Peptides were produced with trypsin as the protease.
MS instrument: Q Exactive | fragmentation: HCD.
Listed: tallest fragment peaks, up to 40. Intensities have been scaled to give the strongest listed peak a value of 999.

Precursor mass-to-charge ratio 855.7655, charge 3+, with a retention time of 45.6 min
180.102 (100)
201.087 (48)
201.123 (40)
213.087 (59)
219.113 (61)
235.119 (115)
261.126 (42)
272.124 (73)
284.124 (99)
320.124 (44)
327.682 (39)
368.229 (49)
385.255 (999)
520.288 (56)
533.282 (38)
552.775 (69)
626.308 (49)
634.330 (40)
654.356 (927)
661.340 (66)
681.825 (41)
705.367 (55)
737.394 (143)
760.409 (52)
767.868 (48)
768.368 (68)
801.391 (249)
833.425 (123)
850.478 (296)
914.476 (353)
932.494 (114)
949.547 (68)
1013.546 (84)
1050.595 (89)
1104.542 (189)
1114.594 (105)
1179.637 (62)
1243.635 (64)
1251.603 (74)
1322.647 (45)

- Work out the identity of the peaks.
  385.255 y3 | 654.356 y6 | 327.682 y6²⁺ | 801.391 y7 | 914.476 y8 | 1013.546 y9 | 1114.594 y10 | 1243.635 y11 | 520.288 b5 | 634.330 b6 | 705.367 b7 | 833.425 b8 | 932.494 b9 | 1104.542 b11 | 552.775 b11²⁺ | 1251.603 b12 | 626.308 b12²⁺ | 1322.647 b13 | 368.229 y3-NH3 | 737.394 y7-CH4SO | 850.478 y8-CH4SO | 949.547 y9-CH4SO | 1050.595 y10-CH4SO | 1179.637 y11-CH4SO | 767.868 b15-H2O²⁺ | 201.087 internal AE | 201.123 internal TV | 213.087 internal DP | 219.113 internal FA | 235.119 internal PH | 261.126 internal LM(+15.99) | 272.124 internal VGD | 320.124 internal GDF | 533.282 internal PHINA | 661.340 internal PHINAQ | 768.368 b15-H2O²⁺+i

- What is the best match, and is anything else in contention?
  ATPHINAQVGDFAETVLM(+15.99)PGDPLR (0.99)

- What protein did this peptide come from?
  Purine nucleoside phosphorylase DeoD-type (deoD, B6ER81), residues 2 to 25.

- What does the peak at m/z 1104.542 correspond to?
  Identity of m/z 1104.542: b11 - the first 11 residues (ATPHINAQVGD), charge 1+.

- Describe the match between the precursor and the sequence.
  Calculated m/z 855.7637 implies an error of +2.1 ppm.